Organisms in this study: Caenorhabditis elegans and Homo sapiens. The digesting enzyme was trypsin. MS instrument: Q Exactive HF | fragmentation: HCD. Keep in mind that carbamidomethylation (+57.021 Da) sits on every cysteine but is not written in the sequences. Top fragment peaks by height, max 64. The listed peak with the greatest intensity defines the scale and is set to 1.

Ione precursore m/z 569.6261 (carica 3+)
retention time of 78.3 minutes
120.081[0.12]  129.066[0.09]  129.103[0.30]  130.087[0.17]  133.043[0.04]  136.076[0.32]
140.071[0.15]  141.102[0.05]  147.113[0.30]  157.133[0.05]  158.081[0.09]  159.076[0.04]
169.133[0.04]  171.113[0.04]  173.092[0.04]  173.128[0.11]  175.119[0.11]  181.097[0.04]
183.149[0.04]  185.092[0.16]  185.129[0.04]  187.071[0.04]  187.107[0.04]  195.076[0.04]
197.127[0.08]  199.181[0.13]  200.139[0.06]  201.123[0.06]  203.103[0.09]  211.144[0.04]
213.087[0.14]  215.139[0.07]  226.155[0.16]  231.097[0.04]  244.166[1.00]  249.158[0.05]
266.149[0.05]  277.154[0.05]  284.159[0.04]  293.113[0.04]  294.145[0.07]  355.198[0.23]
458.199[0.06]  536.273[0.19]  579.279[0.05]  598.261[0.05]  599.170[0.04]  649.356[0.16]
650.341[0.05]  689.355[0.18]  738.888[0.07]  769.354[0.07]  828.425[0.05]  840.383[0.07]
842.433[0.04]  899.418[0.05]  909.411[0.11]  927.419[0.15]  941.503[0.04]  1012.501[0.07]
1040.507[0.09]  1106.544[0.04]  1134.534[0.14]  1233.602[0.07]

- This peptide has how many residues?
  Peptide length = 15 residues.

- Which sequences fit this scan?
  #1 ETVGERDASLLYEPK: 99%

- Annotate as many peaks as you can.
  m/z 147.113: y1
m/z 244.166: y2
m/z 187.107: y3²⁺
m/z 536.273: y4
m/z 649.356: y5
m/z 689.355: y12²⁺
m/z 738.888: y13²⁺
m/z 231.097: b2
m/z 129.103: y1-H2O
m/z 130.087: y1-NH3
m/z 226.155: y2-H2O
m/z 355.198: y3-H2O
m/z 213.087: b2-H2O
m/z 769.354: b7-H2O
m/z 840.383: b8-H2O
m/z 927.419: b9-H2O
m/z 1040.507: b10-H2O
m/z 203.103: a2
m/z 159.076: internal-AS
m/z 173.128: internal-TV-CO
m/z 187.071: internal-GE
m/z 201.123: internal-TV
m/z 249.158: internal-LY-CO
m/z 277.154: internal-LY
m/z 293.113: internal-YE
m/z 458.199: internal-GERD
m/z 136.076: Y immonium

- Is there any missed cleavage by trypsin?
  1, after R6.

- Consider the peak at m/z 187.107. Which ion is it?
  m/z 187.107: y3²⁺, the last 3 residues (EPK), charge 2+.